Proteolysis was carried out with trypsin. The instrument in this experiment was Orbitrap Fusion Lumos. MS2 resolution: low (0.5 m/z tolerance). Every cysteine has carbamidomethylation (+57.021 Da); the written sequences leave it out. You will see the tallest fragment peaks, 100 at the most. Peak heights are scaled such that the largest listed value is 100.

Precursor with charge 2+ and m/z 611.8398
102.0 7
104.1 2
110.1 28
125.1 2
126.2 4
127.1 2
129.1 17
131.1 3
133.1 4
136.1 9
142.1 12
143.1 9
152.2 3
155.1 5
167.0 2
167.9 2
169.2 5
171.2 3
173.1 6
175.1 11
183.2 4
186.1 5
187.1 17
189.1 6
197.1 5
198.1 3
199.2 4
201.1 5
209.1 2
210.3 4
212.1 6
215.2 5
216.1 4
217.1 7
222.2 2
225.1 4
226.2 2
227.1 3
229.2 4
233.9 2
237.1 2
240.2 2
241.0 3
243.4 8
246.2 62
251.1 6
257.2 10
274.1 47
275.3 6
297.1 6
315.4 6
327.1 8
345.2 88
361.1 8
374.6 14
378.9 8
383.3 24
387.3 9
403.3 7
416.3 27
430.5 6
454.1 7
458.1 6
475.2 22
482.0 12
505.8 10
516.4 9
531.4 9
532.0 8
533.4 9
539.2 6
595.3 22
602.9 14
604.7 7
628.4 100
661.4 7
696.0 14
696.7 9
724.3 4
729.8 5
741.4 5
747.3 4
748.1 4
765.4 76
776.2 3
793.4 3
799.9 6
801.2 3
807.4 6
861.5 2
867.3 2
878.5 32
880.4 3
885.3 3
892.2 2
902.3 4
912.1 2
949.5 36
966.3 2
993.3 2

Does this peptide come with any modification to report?
No, none to report.

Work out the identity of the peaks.
y1 +R = 175.1, y3 +KI = 416.3, y4 +D = 531.4, y5 +P = 628.4, y6 +H = 765.4, y6 2+ = 383.3, y7 +I = 878.5, y8 +A = 949.5, y8 2+ = 475.2, b2 +CL = 274.1, b3 +A = 345.2, b5 +IH = 595.3, b7 +PD = 807.4, y7-NH3 = 861.5, b3-H2O = 327.1, a1 = 133.1, a2 = 246.2, precursor-H2O 2+ = 602.9, imm(H) = 110.1

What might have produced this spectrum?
{"CLAIHPDKIR": 0.99}

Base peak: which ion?
m/z 628.4 = y5; the last 5 residues (PDKIR), charge 1+.